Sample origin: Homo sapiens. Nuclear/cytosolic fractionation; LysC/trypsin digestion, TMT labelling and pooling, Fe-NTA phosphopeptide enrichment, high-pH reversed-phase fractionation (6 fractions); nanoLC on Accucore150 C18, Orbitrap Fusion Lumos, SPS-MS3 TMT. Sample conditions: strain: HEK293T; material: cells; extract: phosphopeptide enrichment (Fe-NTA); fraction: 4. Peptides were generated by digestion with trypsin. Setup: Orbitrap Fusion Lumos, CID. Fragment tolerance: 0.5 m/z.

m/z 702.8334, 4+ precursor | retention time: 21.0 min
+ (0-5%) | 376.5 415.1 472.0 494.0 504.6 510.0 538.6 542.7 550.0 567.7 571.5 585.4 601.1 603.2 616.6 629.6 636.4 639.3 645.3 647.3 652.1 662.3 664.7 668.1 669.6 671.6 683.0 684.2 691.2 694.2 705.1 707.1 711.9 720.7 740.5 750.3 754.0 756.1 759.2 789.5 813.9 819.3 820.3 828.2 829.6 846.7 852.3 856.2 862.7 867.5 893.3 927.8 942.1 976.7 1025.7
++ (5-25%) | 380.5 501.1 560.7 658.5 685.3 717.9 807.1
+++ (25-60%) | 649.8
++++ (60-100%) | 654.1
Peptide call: (tmt)-EREDS(ph)GDAEAHAFK(tmt)S(ph)PSK(tmt) (prob. 0.90) / (tmt)-EREDS(ph)GDAEAHAFK(tmt)SPS(ph)K(tmt) (prob. 0.05)
Elemental formula: C105[13C]12H187N28[15N]3O44P2; Calculated monoisotopic mass: 2807.3137 Da; Precursor error: -3.3 ppm; Share of listed intensity explained: 31%; Bonds covered: 4 of 17; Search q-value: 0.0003; Source protein: Bromodomain-containing protein 7 (BRD7, Q9NPI1); Organism: Homo sapiens; Observed mass: 2807.304 Da
Peak identities, taking the likeliest candidate: y3+ (560.7); y9++ (756.1); y11++ (856.2); b9++ (649.8); b10++ (685.3); y9-H3PO4++ (707.1); y11-H3PO4++ (807.1); b10-H3PO4++ (636.4); b12-H3PO4++ (740.5); b13-H3PO4++ (813.9); b15-H3PO4+++ (717.9)